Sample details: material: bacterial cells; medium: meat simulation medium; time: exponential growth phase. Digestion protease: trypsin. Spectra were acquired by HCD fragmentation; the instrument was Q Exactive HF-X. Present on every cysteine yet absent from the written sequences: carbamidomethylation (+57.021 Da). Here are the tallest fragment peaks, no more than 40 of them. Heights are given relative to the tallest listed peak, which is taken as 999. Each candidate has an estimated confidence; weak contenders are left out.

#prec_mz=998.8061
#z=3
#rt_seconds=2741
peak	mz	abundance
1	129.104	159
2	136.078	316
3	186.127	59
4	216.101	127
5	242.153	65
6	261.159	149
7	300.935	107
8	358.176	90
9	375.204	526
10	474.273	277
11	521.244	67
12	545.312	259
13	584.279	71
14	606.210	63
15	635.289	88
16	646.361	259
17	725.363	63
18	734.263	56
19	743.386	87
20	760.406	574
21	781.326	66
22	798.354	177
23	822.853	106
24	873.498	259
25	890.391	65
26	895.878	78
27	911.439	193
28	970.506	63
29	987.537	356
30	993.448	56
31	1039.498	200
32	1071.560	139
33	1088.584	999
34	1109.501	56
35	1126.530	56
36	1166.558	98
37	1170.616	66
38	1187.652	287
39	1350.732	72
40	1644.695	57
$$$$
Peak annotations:
y2 +NK: 261.16
y3 +N: 375.20
y4 +V: 474.27
y5 +A: 545.31
y6 +T: 646.36
y7 +N: 760.41
y8 +L: 873.50
y9 +N: 987.54
y10 +T: 1088.58
y11 +V: 1187.65
y12 +Y: 1350.73
b2 +GK: 186.13
b4 +DG: 358.18
b5 +Y: 521.24
b6 +N: 635.29
b7 +Y: 798.35
b8 +L: 911.44
b9 +Q: 1039.50
b10 +S: 1126.53
b15: 1644.70
b15++: 822.85
y1-H2O: 129.10
y9-NH3: 970.51
y10-NH3: 1071.56
b7-NH3: 781.33
b10-NH3: 1109.50
b16-NH3++: 895.88
QS internal: 216.10
LQ internal: 242.15
immonium Y: 136.08
Possible peptides:
1. GKDGYNYLQSNSDSDYVTNLNTAVNNK - 0.99
Modified residues: none | Calculated monoisotopic mass: 2993.3639 Da | Precursor error: +10.9 ppm | Intensity explained: 89% | Bonds covered: 19 of 26 | Source protein: BMP family protein (RAK27_09345, A0AAW9JQV6) | Order not shown by the fragments: G1-K2, D3-G4, N11-D15, N26-K27